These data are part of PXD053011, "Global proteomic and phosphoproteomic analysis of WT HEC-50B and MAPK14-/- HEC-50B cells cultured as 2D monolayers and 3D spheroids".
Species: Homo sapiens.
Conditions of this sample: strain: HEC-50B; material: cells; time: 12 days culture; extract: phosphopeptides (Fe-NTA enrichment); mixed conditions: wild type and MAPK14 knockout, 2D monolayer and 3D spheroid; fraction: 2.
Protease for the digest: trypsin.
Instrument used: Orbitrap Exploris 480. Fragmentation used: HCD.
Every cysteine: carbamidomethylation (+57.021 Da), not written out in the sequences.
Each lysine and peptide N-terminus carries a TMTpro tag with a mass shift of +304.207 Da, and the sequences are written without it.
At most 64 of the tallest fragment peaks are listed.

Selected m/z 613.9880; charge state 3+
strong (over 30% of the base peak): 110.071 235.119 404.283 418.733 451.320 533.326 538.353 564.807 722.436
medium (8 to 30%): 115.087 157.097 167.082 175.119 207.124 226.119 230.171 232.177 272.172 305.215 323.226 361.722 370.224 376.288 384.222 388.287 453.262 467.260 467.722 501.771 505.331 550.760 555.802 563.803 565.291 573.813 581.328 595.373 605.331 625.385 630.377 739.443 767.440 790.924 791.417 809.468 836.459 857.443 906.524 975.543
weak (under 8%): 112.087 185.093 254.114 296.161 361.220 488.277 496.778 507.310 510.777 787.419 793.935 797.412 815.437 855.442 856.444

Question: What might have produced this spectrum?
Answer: VEPHS(ph)PSPSSK - 99%

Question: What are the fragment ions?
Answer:
110.071: Imm-H
157.097: int. PS-CO
167.082: int. PS-H2O
185.093: int. PS
207.124: int. PH-CO
235.119: int. PH
305.215: whole tag
361.722: y4++
376.288: a1
384.222: b4++
404.283: b1
418.733: b5-H3PO4++
451.320: y1
467.260: b6-H3PO4++
467.722: b5++
488.277: y7-H3PO4++
505.331: a2
510.777: b7-H3PO4++
533.326: b2
538.353: y2
550.760: b7-H2O++
581.328: prec-H3PO4+++
605.331: y9-H3PO4++
625.385: y3
630.377: b3
722.436: y4
739.443: a4
767.440: b4
809.468: y5
836.459: b5-H3PO4
906.524: y6
975.543: y7-H3PO4

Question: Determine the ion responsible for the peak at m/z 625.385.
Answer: That's y3 at m/z 625.385, in other words the last 3 residues (SSK), charge 1+.

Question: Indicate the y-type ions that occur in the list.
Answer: y1, y2, y3, y4, y5 and y6.